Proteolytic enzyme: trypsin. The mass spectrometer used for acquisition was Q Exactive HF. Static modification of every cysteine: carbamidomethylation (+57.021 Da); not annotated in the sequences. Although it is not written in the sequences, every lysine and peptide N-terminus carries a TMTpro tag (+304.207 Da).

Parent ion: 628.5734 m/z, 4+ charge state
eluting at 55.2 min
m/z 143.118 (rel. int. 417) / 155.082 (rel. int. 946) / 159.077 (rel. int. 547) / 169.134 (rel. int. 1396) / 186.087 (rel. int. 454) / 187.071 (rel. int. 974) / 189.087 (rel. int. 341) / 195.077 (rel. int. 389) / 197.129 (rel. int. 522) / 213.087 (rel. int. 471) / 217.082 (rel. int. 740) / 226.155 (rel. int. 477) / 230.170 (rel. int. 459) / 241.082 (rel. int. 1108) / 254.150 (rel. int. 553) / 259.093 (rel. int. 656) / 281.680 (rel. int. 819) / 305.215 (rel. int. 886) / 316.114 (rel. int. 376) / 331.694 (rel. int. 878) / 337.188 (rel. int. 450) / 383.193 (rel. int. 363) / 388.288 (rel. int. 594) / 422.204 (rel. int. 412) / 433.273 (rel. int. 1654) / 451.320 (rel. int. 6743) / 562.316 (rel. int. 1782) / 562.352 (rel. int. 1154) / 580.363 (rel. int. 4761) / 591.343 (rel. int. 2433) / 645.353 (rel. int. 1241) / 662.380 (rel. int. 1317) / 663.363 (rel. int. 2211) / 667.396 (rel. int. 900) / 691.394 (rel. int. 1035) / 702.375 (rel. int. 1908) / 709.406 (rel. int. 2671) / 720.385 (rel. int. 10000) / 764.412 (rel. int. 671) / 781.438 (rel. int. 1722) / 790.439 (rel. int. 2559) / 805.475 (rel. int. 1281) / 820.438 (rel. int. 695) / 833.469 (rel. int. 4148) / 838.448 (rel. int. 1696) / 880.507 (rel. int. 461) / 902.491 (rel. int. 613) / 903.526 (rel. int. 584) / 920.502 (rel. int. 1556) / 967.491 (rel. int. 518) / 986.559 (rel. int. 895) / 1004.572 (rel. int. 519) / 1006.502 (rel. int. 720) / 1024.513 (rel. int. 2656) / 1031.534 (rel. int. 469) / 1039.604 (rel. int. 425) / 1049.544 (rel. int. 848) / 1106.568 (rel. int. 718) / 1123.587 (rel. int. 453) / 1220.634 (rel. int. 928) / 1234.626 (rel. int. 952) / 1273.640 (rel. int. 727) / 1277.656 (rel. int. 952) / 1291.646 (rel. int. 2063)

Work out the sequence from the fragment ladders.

The neutral mass is 2510.264 Da for the 4+ precursor at m/z 628.5734.

y ions: C-terminus first, starting mass water plus a proton (19.018):
y1 451.320: +432.302 = K(+304.21)
y2 580.363: +129.043 = E
y3 709.406: +129.043 = E
y4 838.448: +129.042 = E
y5 967.491: +129.043 = E
y6 1024.513: +57.022 = G
y7 1123.587: +99.074 = V
y8 1220.634: +97.047 = P
y9 1277.656: +57.022 = G
From the last y ion to the intact peptide (MH+): 1233.62 = a gap of unknown composition

b-ion series, N-terminus onward, starting at 1.007 (a proton):
b1 433.273: +432.266 = Q with the terminal +304.21
b2 562.316: +129.043 = E
b3 663.363: +101.047 = T
b4 720.385: +57.022 = G
b5 833.469: +113.084 = L/I
b6 920.502: +87.033 = S
b7 1049.544: +129.042 = E
b8 1106.568: +57.024 = G
b9 1234.626: +128.058 = Q
b10 1291.646: +57.020 = G

The assignment is QETGISEGQGPVGEEEEK, and calculation gives its mass as 2510.263 Da. Note that the steps do not separate L from I.

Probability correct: 0.99
Peak annotations: 155.082 = int. GP, 159.077 = int. TG, 169.134 = int. PV-CO, 186.087 = int. GQ, 187.071 = int. EG, 189.087 = int. SE-CO, 197.129 = int. PV, 217.082 = int. SE, 241.082 = int. EE-H2O, 254.150 = int. GPV, 259.093 = int. EE, 281.680 = y2-H2O++, 305.215 = intact tag, 316.114 = int. GEE, 383.193 = int. PVGE, 433.273 = b1+, 451.320 = y1+, 562.316 = b2+, 562.352 = y2-H2O+, 580.363 = y2+, 645.353 = b3-H2O+, 663.363 = b3+, 691.394 = y3-H2O+, 702.375 = b4-H2O+, 709.406 = y3+, 720.385 = b4+, 805.475 = a5+, 820.438 = y4-H2O+, 833.469 = b5+, 838.448 = y4+, 902.491 = b6-H2O+, 920.502 = b6+, 967.491 = y5+, 1006.502 = y6-H2O+, 1024.513 = y6+, 1031.534 = b7-H2O+, 1049.544 = b7+, 1106.568 = b8+, 1123.587 = y7+, 1220.634 = y8+, 1234.626 = b9+, 1273.640 = b10-H2O+, 1277.656 = y9+, 1291.646 = b10+